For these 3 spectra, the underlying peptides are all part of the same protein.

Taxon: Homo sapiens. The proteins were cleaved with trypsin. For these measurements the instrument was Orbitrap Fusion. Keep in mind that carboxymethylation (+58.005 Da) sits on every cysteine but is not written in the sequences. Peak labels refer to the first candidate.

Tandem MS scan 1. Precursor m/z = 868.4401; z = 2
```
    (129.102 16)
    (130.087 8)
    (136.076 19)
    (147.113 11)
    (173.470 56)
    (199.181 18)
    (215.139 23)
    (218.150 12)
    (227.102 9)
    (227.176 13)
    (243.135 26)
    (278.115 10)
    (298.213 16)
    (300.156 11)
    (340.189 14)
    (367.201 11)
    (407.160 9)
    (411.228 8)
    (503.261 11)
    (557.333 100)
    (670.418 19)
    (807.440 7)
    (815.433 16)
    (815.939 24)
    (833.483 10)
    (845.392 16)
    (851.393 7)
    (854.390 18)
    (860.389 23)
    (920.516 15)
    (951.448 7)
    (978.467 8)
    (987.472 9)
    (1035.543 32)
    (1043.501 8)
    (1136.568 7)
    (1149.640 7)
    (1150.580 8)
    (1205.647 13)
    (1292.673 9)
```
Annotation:
mz,ion
129.102,y1-18
130.087,y1-17
136.076,immonium Y
147.113,y1
215.139,a2
218.150,y2
227.102,PE internal
243.135,b2
300.156,b3
340.189,LPE internal
411.228,PELA internal
557.333,y5
670.418,y6
833.483,y7
920.516,y8
1035.543,y9
1205.647,y11
1292.673,y12
ID: LEGSGSGLDSYLPELAK 99%

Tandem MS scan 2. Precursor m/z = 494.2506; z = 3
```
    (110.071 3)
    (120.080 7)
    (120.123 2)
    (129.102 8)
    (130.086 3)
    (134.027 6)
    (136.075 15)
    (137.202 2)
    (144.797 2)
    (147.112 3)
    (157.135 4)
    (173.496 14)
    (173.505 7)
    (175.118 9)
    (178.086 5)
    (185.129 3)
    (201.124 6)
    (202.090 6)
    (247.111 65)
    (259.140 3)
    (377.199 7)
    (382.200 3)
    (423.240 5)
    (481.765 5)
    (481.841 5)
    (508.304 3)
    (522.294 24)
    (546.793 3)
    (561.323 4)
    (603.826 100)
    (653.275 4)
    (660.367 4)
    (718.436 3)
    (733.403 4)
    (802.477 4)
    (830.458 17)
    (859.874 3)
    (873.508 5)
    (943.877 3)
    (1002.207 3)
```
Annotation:
mz,ion
120.080,immonium F
134.027,a1
136.075,immonium Y
175.118,y1
247.111,a2
259.140,y2-17
423.240,y3
603.826,y11(2+)
660.367,y12(2+)
733.403,y7
830.458,y8
ID: CIYGRPGGPVFTR 99%

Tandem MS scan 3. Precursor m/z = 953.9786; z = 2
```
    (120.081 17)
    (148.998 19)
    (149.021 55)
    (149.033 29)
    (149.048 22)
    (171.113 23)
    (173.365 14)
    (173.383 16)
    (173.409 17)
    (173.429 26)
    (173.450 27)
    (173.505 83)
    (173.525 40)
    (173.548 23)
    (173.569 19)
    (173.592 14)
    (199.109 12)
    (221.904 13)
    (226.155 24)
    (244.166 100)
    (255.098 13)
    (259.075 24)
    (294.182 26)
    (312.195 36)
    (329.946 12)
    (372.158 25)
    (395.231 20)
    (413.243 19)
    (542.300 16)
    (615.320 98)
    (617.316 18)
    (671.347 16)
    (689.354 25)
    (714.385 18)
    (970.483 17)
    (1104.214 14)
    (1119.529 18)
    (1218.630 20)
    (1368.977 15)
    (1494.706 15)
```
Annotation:
mz,ion
120.081,immonium F
171.113,a2
199.109,b2
226.155,y2-18
244.166,y2
259.075,PC internal
294.182,b3-18
312.195,b3
372.158,PCI internal
395.231,b4-18
413.243,b4
542.300,b5-18
615.320,y5
671.347,b6-18
689.354,b6
714.385,y6
1119.529,y9
1218.630,y10
1494.706,y12
ID: TPITFEVEEFVPCIPK 99%

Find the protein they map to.
Dedicator of cytokinesis protein 9 (DOCK9, Q9BZ29).